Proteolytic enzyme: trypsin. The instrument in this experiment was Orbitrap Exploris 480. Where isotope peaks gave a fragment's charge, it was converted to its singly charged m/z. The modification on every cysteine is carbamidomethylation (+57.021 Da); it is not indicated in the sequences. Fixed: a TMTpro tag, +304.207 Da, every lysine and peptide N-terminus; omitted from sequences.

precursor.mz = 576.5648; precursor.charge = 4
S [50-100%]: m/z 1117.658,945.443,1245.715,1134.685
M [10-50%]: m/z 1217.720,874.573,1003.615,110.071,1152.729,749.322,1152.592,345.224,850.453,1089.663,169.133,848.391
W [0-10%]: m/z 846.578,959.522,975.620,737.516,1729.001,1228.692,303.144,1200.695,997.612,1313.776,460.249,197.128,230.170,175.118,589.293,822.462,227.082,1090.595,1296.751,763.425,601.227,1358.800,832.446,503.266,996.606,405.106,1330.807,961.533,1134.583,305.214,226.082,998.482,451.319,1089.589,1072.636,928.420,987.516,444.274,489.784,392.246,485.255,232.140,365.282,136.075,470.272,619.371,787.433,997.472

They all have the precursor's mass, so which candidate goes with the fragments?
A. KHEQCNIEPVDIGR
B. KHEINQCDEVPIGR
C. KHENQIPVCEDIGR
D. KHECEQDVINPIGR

Chosen: C (KHENQIPVCEDIGR). Matching the b and y ions to the spectrum gives 7 for A, 8 for B, 14 for C and 6 for D.

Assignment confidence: high, 99%
Annotated peaks: {"110.071": "imm(H)", "169.133": "int. PV-CO", "175.118": "y1", "197.128": "int. PV", "232.140": "y2", "305.214": "intact tag", "345.224": "y3", "405.106": "int. CED", "460.249": "y4", "589.293": "y5", "601.227": "int. PVCED", "737.516": "b1", "749.322": "y6", "846.578": "a2", "848.391": "y7", "874.573": "b2", "928.420": "y8-NH3", "945.443": "y8", "975.620": "a3", "1003.615": "b3", "1089.663": "a4", "1117.658": "b4", "1217.720": "a5", "1228.692": "b5-NH3", "1245.715": "b5", "1330.807": "a6", "1358.800": "b6"}